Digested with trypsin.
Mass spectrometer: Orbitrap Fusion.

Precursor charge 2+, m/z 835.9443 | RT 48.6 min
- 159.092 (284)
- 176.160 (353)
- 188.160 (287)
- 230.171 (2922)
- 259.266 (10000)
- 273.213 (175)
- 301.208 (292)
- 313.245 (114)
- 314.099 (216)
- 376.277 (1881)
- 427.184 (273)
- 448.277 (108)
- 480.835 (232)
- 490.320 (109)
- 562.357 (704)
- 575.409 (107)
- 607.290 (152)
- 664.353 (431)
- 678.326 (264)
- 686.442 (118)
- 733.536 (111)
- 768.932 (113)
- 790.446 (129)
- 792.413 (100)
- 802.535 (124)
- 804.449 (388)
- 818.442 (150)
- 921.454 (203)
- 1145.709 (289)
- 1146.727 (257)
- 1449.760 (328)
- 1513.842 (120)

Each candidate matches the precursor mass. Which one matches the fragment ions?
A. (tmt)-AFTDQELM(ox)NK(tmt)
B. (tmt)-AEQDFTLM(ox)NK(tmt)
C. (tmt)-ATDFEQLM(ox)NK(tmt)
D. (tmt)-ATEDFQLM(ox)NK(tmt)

Pick A, (tmt)-AFTDQELM(ox)NK(tmt). The b and y ion matches total 7 for A, 4 for B, 5 for C and 4 for D.

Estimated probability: 99%
Matched peaks:
230.171  intact tag
273.213  a1
301.208  b1
376.277  y1
448.277  b2
490.320  y2
664.353  b4
686.442  y4-CH4SO
792.413  b5
921.454  b6